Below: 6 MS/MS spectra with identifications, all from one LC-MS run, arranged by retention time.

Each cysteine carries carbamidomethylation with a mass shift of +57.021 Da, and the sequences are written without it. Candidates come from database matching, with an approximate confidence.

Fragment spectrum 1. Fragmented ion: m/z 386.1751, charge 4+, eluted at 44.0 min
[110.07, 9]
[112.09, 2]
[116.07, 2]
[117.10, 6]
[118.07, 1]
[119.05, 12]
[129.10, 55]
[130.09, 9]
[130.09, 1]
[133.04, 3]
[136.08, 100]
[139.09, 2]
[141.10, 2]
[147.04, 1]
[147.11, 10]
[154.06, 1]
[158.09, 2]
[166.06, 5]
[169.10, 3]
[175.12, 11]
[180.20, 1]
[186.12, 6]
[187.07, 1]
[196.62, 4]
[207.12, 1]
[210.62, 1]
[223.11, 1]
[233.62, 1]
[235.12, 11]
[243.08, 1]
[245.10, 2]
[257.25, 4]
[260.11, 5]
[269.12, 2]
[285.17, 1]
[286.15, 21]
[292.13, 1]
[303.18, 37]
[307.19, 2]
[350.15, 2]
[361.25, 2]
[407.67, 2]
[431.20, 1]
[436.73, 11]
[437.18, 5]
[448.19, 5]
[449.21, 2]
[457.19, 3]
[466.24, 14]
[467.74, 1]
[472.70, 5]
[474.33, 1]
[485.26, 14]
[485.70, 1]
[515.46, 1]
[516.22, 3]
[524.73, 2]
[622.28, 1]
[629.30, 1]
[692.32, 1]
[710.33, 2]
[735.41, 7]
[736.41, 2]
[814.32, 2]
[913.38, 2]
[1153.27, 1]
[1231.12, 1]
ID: VCDKHDASYYQR
Match probability: 90%
Next best: none in contention
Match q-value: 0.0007; Protein match: coproporphyrinogen oxidase (NEMVEDRAFT_v1g229388, A7S4S5); Protein positions: 170-181; Taxon: Nematostella vectensis; Stretches of unproven order: V1-C2, D3-S8
Fragment ions:
| m/z | ion |
|---|---|
| 110.07 | imm(H) |
| 112.09 | imm(R-17) |
| 133.04 | imm(C(cam)) |
| 136.08 | imm(Y) |
| 158.09 | y1-17 |
| 175.12 | y1 |
| 187.07 | internal DA |
| 233.62 | y3^2+ |
| 260.11 | b2 |
| 285.17 | y2-18 |
| 286.15 | y2-17 |
| 292.13 | internal YQ |
| 303.18 | y2 |
| 350.15 | y5-17^2+ |
| 448.19 | b8-18^2+ |
| 449.21 | y3-17 |
| 457.19 | b8^2+ |
| 466.24 | y3 |
| 622.28 | b5-18 |
| 629.30 | y4 |
| 913.38 | b8 |

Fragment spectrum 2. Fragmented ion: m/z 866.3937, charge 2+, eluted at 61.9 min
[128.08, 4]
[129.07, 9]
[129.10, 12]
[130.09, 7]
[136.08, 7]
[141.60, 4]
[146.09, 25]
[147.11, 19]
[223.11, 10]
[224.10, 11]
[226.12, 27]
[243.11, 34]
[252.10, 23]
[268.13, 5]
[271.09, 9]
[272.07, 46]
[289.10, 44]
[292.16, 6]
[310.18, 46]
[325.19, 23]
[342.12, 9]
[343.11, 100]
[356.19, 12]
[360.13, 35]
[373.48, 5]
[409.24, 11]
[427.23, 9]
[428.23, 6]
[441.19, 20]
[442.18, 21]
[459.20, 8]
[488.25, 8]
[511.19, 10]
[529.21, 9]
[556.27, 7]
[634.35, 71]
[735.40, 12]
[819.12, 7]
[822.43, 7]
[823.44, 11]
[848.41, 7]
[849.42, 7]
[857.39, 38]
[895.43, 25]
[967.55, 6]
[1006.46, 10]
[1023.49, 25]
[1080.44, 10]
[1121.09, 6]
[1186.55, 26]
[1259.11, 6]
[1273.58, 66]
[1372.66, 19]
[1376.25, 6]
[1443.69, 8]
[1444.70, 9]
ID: QCAVSYQCTPQVYK
Match probability: 99%
Next best: none in contention
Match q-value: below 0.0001; Protein match: Uncharacterized protein (NEMVEDRAFT_v1g246962, A7SRM2); Protein positions: 83-96; Taxon: Nematostella vectensis; Stretches of unproven order: Q1-C2, P10-Q11
Fragment ions:
| m/z | ion |
|---|---|
| 129.10 | y1-18 |
| 130.09 | y1-17 |
| 136.08 | imm(Y) |
| 147.11 | y1 |
| 226.12 | internal PQ |
| 271.09 | b2-18 |
| 272.07 | b2-17 |
| 289.10 | b2 |
| 292.16 | y2-18 |
| 310.18 | y2 |
| 325.19 | internal PQV |
| 342.12 | b3-18 |
| 343.11 | b3-17 |
| 360.13 | b3 |
| 409.24 | y3 |
| 441.19 | b4-18 |
| 442.18 | b4-17 |
| 459.20 | b4 |
| 488.25 | internal PQVY |
| 529.21 | b5-17 |
| 634.35 | y5 |
| 735.40 | y6 |
| 857.39 | precursor-18^2+ |
| 895.43 | y7 |
| 1006.46 | y8-17 |
| 1023.49 | y8 |
| 1186.55 | y9 |
| 1273.58 | y10 |
| 1372.66 | y11 |
| 1443.69 | y12 |
| 1444.70 | y12 iso1 |

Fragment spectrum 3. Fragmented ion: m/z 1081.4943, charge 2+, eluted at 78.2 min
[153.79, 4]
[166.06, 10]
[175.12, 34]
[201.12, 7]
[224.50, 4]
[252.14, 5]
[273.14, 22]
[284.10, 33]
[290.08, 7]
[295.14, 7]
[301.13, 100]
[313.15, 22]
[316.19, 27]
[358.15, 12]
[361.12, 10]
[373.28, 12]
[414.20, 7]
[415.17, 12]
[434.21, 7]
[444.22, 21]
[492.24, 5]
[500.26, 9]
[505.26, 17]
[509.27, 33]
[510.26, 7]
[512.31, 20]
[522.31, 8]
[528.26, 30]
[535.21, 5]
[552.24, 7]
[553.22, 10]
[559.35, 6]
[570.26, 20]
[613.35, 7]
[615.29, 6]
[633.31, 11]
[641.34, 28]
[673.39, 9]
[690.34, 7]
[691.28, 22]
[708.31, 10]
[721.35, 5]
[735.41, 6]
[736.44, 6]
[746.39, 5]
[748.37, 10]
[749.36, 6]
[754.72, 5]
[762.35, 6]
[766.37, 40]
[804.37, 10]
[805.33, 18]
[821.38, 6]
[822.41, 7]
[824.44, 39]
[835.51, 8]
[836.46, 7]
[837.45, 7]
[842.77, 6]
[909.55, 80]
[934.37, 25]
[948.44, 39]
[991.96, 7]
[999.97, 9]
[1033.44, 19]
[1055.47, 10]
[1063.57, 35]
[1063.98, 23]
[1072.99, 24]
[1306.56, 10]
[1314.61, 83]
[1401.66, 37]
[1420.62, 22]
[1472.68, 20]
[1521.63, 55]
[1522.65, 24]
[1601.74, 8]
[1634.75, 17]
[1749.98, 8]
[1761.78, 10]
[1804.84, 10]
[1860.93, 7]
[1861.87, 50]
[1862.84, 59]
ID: VTSLCEASPALVENCSPGDR
Match probability: 99%
Next best: none in contention
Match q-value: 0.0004; Stretches of unproven order: V1-T2, S3-L4, P9-L11, C15-S16, P17-D19
Fragment ions:
| m/z | ion |
|---|---|
| 175.12 | y1 |
| 201.12 | b2 |
| 361.12 | internal CEA |
| 444.22 | y4 |
| 691.28 | y6 |
| 805.33 | y7 |
| 934.37 | y8 |
| 1033.44 | y9 |
| 1072.99 | precursor-17^2+ |
| 1314.61 | y12 |
| 1401.66 | y13 |
| 1472.68 | y14 |
| 1601.74 | y15 |
| 1761.78 | y16 |

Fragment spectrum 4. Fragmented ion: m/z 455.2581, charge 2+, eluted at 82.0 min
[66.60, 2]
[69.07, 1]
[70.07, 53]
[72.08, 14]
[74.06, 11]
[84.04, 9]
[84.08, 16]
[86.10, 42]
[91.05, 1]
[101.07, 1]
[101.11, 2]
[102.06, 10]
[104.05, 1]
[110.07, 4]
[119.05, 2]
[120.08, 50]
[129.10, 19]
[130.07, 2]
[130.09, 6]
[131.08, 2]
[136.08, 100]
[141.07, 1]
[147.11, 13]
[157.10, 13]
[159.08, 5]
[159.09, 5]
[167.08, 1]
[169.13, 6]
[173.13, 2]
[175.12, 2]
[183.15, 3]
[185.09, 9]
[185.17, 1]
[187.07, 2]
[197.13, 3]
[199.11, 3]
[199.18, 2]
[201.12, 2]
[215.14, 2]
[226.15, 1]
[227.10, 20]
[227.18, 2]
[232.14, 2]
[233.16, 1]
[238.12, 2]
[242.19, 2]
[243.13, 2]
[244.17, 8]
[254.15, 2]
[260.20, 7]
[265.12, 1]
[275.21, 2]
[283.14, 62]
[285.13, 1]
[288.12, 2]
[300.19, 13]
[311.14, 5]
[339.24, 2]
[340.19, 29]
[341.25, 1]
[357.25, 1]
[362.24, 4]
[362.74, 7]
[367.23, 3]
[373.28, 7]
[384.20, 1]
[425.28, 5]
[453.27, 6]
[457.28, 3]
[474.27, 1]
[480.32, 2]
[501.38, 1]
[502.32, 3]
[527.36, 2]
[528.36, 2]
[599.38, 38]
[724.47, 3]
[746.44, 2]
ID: YFPEIIK
Match probability: 99%
Next best: none in contention
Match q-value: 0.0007; Protein match: Isochorismatase-like domain-containing protein (NEMVEDRAFT_v1g165649, A7S2I8); Protein positions: 31-37; Taxon: Nematostella vectensis; Stretches of unproven order: none
Fragment ions:
| m/z | ion |
|---|---|
| 70.07 | imm(P) |
| 84.04 | imm(E-18) |
| 84.08 | imm(K-17) |
| 86.10 | imm(L/I) |
| 101.11 | imm(K) |
| 102.06 | imm(E) |
| 120.08 | imm(F) |
| 129.10 | y1-18 |
| 130.09 | y1-17 |
| 136.08 | imm(Y) |
| 147.11 | y1 |
| 199.11 | internal PE-28 |
| 199.18 | internal II-28 |
| 215.14 | internal EI-28 |
| 227.10 | internal PE |
| 227.18 | internal II |
| 242.19 | y2-18 |
| 243.13 | internal EI |
| 260.20 | y2 |
| 283.14 | a2 |
| 300.19 | y5^2+ |
| 311.14 | b2 |
| 340.19 | internal PEI |
| 373.28 | y3 |
| 453.27 | internal PEII |
| 502.32 | y4 |
| 599.38 | y5 |
| 746.44 | y6 |

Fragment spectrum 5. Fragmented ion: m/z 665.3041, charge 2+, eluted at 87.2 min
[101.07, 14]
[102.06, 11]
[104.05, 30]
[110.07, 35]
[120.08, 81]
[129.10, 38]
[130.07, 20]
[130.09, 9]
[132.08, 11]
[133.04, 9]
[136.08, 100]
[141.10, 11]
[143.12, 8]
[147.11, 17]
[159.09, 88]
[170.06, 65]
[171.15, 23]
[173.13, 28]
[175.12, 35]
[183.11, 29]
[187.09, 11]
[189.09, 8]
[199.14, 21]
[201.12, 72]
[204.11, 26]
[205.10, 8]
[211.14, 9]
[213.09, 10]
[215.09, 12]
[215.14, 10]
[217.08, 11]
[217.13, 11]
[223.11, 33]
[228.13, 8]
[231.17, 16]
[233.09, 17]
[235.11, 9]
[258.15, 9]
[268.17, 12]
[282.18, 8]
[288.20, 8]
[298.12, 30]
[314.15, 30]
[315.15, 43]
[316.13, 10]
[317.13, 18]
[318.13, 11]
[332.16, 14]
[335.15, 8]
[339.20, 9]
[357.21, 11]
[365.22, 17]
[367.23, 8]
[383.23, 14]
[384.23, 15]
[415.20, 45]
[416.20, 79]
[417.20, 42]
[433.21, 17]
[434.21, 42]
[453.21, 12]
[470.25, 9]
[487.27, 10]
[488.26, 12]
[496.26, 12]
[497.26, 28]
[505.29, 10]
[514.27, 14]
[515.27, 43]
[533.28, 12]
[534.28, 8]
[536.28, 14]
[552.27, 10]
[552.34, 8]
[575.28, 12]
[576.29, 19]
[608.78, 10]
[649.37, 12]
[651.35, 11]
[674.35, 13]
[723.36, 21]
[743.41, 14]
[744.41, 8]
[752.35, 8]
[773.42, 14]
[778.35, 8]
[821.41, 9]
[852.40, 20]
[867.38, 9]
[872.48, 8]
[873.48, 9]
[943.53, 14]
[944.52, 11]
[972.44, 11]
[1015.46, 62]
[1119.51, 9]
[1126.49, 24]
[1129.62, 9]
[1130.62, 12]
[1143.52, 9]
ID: WQYEFCQIR
Match probability: 99%
Next best: none in contention
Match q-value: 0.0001; Stretches of unproven order: C6-Q7
Fragment ions:
| m/z | ion |
|---|---|
| 101.07 | imm(Q) |
| 102.06 | imm(E) |
| 120.08 | imm(F) |
| 133.04 | imm(C(cam)) |
| 136.08 | imm(Y) |
| 159.09 | imm(W) |
| 175.12 | y1 |
| 288.20 | y2 |
| 298.12 | b2-17 |
| 576.29 | y4 |
| 723.36 | y5 |
| 852.40 | y6 |
| 1015.46 | y7 |
| 1126.49 | y8-17 |
| 1143.52 | y8 |

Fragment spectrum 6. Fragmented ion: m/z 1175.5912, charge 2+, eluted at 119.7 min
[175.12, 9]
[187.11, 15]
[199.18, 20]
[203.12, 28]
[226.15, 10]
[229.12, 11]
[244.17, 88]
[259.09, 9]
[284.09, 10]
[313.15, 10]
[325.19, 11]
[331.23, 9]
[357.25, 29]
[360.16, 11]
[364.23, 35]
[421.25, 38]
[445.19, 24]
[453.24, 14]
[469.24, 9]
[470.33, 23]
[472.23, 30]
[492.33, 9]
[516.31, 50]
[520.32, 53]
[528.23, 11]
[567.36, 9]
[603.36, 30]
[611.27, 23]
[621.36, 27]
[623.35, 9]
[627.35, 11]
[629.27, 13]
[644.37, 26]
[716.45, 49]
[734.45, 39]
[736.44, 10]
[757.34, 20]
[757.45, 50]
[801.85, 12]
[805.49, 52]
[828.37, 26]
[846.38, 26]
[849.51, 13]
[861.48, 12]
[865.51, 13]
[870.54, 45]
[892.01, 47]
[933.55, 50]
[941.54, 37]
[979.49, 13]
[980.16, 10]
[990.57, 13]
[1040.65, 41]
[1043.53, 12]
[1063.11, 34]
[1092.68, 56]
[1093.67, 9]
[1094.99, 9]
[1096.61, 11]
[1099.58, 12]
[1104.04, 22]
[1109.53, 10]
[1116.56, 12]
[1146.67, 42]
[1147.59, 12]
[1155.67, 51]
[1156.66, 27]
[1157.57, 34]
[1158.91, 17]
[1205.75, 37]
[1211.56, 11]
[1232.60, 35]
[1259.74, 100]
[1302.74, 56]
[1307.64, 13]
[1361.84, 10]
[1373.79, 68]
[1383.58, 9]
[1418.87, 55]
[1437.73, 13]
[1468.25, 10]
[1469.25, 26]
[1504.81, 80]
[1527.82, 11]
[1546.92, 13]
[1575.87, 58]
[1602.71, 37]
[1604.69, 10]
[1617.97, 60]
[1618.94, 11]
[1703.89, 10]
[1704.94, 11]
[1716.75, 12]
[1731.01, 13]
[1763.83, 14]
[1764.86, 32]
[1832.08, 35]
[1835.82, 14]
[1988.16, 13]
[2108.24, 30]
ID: SVEETTQAMAFDGIILQGQALK
Match probability: 90%
Next best: none in contention
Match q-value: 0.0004; Protein match: Splicing factor U2AF subunit (NEMVEDRAFT_v1g228171, A7RJT7); Protein positions: 61-82; Taxon: Nematostella vectensis; Stretches of unproven order: S1-V2, G13-I14, G18-Q19, A20-K22
Fragment ions:
| m/z | ion |
|---|---|
| 187.11 | b2 |
| 331.23 | y3 |
| 445.19 | b4 |
| 516.31 | y5 |
| 528.23 | b5-18 |
| 627.35 | y6-17 |
| 629.27 | b6-18 |
| 644.37 | y6 |
| 757.34 | b7-18 |
| 757.45 | y7 |
| 828.37 | b8-18 |
| 846.38 | b8 |
| 870.54 | y8 |
| 1040.65 | y10 |
| 1155.67 | y11 |
| 1302.74 | y12 |
| 1373.79 | y13 |
| 1504.81 | y14 |
| 1575.87 | y15 |
| 1703.89 | y16 |
Further peaks fit a co-eluting peptide: LLHGVTIAQGGVLPNIQAVLLPK, charge 2, m/z 1176.21; its peaks: y2 244.17, y3 357.25, b3 364.23, b4 421.25, y4 470.33, b5 520.32, b7 734.45, b8 805.49, b9 933.55, b10 990.57, b12 1146.67, y11 1205.75, b13 1259.74, y13 1361.84, y14 1418.87, y15 1546.92, y16 1617.97, b21 2108.24

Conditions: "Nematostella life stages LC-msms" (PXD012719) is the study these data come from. Sample source (organism): Nematostella vectensis. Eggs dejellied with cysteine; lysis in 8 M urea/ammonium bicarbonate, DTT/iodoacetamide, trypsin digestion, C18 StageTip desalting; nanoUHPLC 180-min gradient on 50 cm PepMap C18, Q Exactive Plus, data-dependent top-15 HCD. Enzyme: trypsin. Note that fragmentation was by HCD.